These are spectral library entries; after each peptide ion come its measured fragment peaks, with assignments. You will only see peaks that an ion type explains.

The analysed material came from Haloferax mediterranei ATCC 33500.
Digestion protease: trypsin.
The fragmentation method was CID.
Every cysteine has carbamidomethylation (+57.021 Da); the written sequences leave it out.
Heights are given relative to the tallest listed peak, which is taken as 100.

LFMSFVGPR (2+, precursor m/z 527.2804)
86.096 69 immonium L/I
104.051 9 immonium M
120.078 41 immonium F
233.164 85 a2
261.158 84 b2
329.190 45 y3
392.196 5 b3
397.196 20 y7^2+
428.262 17 y4
518.756 6 parent-NH3^2+
575.337 26 y5
608.289 5 b5-H2O
644.339 4 y6-H2O
662.355 56 y6
775.391 7 y7-H2O
793.401 100 y7
940.465 21 y8
Confidence: 99%

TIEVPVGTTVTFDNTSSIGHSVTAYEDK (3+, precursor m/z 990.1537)
70.065 5 immonium P
74.060 2 y1^2+
102.054 2 immonium E
110.070 1 immonium H
120.078 2 immonium F
147.112 5 y1
187.143 71 a2
197.125 5 b2-H2O
215.138 56 b2
229.118 9 internal-EV
262.138 5 y2
326.171 5 b3-H2O
344.180 100 b3
355.194 2 internal-PVGT
391.181 1 y3
415.255 13 a4
425.238 4 b4-H2O
443.250 42 b4
522.286 1 b5-H2O
540.303 1 b5
554.244 6 y4
625.284 2 y5
639.375 2 b6
697.323 2 y13^2+
726.341 2 y6
875.761 8 y25^3+
912.413 3 y8
986.444 6 y18^2+
1035.976 3 y19^2+
1086.520 2 y20^2+
1106.510 3 y10
1137.014 4 y21^2+
1165.540 5 y22^2+
1166.052 11 y22^2+ 13C
1215.070 2 y23^2+
1215.579 4 y23^2+ 13C
1254.586 5 y24-H2O^2+
1263.598 67 y24^2+
1313.142 3 y25^2+
1368.633 2 y26-H2O^2+
1377.644 5 y26^2+
Confidence: 99%

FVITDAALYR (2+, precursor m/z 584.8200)
72.082 19 immonium V
86.096 40 immonium L/I
88.039 12 immonium D
112.086 9 immonium R-NH3
120.080 31 immonium F
175.118 10 y1
215.137 9 internal-IT
219.148 100 a2
247.146 91 b2
314.204 5 internal-VIT
338.182 18 y2
360.225 14 b3
451.265 15 y3
461.272 13 b4
461.747 11 y8^2+
575.818 5 parent-H2O^2+
593.334 11 y5
708.365 18 y6
718.371 7 b7
809.410 49 y7
922.494 76 y8
Confidence: 99%

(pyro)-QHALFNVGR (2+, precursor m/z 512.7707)
86.095 43 immonium L/I
110.069 16 immonium H
175.118 19 y1
221.104 38 a2
232.140 46 y2
249.097 99 b2
320.135 100 b3
331.206 21 y3
405.225 13 a4
428.223 9 y4-NH3
433.223 15 b4
445.251 45 y4
503.766 23 parent-H2O^2+
580.285 18 b5
592.322 61 y5
694.328 19 b6
705.403 57 y6
776.437 40 y7
Confidence: 99%